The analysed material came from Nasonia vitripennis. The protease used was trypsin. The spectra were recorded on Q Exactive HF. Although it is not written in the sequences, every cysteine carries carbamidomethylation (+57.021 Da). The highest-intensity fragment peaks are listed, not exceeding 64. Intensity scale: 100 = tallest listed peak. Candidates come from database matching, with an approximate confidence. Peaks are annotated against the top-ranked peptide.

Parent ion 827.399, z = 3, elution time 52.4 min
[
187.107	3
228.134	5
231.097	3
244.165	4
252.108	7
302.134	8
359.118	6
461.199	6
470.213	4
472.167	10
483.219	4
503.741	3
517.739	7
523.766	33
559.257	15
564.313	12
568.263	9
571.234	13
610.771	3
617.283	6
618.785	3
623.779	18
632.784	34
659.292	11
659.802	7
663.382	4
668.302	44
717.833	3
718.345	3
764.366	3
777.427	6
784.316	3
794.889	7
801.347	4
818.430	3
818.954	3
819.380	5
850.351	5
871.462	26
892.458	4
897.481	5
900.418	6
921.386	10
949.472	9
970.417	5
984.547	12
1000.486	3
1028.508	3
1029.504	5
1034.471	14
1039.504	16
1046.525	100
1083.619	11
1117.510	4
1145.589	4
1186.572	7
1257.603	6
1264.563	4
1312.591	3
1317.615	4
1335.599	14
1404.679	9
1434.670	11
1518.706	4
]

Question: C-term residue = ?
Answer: K, that is, lysine.

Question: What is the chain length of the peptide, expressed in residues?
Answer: Residues: 23.

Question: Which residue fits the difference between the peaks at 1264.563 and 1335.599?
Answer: Gap: 71.036 | Match: alanine (A) | Residue mass: 71.037

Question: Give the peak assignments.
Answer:
564.313	y5+
663.382	y6+ +V
777.427	y7+ +N
892.458	y8+ +D
949.472	y9+ +G
1046.525	y10+ +P
523.766	y10++
1145.589	y11+ +V
187.107	b2+ +SV
850.351	b7+
921.386	b8+ +A
461.199	b8++
1034.471	b9+ +L
517.739	b9++
568.263	b10++ +T
1264.563	b11+ +E
632.784	b11++
1335.599	b12+ +A
668.302	b12++
1434.670	b13+ +V
717.833	b13++
1028.508	y10-H2O+
1029.504	y10-NH3+
1117.510	b10-H2O+
559.257	b10-H2O++
623.779	b11-H2O++
659.292	b12-H2O++
231.097	internal-TE
302.134	internal-TEA
483.219	internal-PGDNV

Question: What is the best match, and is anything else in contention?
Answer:
- SVEMHHEALTEAVPGDNVGFNVK [0.99]

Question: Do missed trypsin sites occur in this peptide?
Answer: Missed cleavages: none.

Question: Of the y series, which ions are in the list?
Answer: y5, y6, y7, y8, y9, y10 and y11.

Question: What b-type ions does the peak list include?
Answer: b2, b7, b8, b9, b10, b11, b12 and b13.

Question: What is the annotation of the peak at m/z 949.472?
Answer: m/z: 949.472 | Ion: y9+ | Description: the last 9 residues (GDNVGFNVK), charge 1+